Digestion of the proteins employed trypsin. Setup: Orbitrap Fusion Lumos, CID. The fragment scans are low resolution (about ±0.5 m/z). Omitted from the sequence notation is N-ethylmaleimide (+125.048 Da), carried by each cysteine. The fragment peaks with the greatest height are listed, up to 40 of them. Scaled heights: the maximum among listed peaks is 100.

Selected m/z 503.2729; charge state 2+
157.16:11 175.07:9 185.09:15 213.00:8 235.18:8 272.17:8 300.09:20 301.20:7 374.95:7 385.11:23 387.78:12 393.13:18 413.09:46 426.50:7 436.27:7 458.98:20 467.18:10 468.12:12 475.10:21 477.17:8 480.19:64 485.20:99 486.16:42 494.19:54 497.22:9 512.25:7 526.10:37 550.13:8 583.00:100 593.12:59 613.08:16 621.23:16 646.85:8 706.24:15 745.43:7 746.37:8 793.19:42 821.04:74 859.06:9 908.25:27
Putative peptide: AIDIISSMR, 99%
Mods: none; Elemental formula: C42H76N12O14S; Calculated monoisotopic mass: 1004.5325 Da; Precursor error: -1.2 ppm; Share of listed intensity explained: 49%; Bond coverage: 6 of 8; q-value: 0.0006; Order taken from the database: A1-I2, S7-M8
Peaks accounted for: 157.16 (a2 or y1-H2O); 175.07 (y1); 185.09 (b2); 272.17 (a3); 300.09 (b3); 374.95 (y3-H2O); 385.11 (a4); 393.13 (y3); 413.09 (b4); 480.19 (y4); 494.19 (parent-H2O^2); 526.10 (b5); 593.12 (y5); 613.08 (b6); 706.24 (y6); 821.04 (y7)